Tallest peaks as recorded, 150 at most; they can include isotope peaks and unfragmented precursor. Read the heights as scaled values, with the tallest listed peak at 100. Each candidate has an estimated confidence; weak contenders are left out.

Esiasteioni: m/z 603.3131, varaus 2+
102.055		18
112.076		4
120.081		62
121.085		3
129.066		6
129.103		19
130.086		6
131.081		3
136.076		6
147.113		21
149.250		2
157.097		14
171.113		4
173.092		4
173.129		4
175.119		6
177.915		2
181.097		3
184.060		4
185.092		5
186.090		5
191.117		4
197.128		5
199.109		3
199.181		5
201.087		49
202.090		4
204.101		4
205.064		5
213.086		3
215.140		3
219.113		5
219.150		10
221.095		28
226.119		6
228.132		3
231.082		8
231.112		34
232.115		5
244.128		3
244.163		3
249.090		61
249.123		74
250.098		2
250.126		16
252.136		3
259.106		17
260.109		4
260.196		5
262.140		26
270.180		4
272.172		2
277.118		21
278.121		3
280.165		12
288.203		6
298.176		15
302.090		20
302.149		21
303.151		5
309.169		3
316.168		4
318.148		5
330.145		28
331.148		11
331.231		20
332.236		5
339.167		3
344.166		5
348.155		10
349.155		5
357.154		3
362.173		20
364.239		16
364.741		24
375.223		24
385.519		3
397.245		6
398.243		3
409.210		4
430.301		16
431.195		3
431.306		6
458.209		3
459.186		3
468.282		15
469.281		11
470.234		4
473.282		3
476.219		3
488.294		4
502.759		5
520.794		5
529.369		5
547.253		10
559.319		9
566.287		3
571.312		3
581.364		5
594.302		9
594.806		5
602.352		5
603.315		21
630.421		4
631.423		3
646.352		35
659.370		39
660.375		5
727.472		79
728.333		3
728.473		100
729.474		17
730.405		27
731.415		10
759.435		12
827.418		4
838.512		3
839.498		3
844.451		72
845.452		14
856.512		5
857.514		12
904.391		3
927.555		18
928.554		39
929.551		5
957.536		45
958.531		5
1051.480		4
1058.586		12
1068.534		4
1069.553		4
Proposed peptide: M(ox)TLNAGNILDK
Reliability: very high, 99%
Other contenders: none
Modifications: oxidation on M1 | Theoretical neutral mass: 1204.6122 Da | Error: -0.4 ppm | Share of listed intensity explained: 32% | Bonds covered: 8 of 10 | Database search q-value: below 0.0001 | Source protein: Serine--tRNA ligase (serS, A0A3Q8CB08)
Fragment matches: 844.451 -> y8, 249.090 -> b2, 957.536 -> y9, 659.370 -> y6, 221.095 -> a2, 730.405 -> y7, 262.140 -> y2, 375.223 -> y3, 603.315 -> parent++, 147.113 -> y1, 362.173 -> b3, 129.103 -> y1-H2O, 298.176 -> b3-CH4SO, 845.452 -> y8 iso1, 1058.586 -> y10, 547.253 -> b5, 594.302 -> parent-H2O++, 231.082 -> b2-H2O, 130.086 -> y1-NH3, 344.166 -> b3-H2O, 594.806 -> parent-H2O++ iso1, 185.092 -> b2-CH4SO, 958.531 -> y9 iso1, 660.375 -> y6 iso1, 520.794 -> y10-H2O++, 827.418 -> y8-NH3, 571.312 -> parent-CH4SO++, 458.209 -> b4-H2O, 244.128 -> y2-H2O, 459.186 -> b4-NH3, 476.219 -> b4, 357.154 -> NAGN internal
Another precursor seems to contribute: EFAEPTVVALK, 2+, precursor 602.33. Ions: 260.196 -> y2, 277.118 -> b2, 331.231 -> y3, 348.155 -> b3, 430.301 -> y4, 529.369 -> y5, 630.421 -> y6, 727.472 -> y7, 856.512 -> y8, 927.555 -> y9

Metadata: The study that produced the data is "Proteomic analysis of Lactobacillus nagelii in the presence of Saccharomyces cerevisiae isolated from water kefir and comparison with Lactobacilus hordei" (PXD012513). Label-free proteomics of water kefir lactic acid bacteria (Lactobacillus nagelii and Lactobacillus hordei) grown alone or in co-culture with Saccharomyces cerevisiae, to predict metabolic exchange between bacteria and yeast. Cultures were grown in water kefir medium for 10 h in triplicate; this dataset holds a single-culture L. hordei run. Sample details: organism: Liquorilactobacillus hordei; strain: TMW 1.1822; material: whole culture cells; treatment: none (single culture); time: 10 hour; medium: water kefir medium. For digestion, trypsin was used. The instrument was Q Exactive HF, and the fragmentation method was HCD.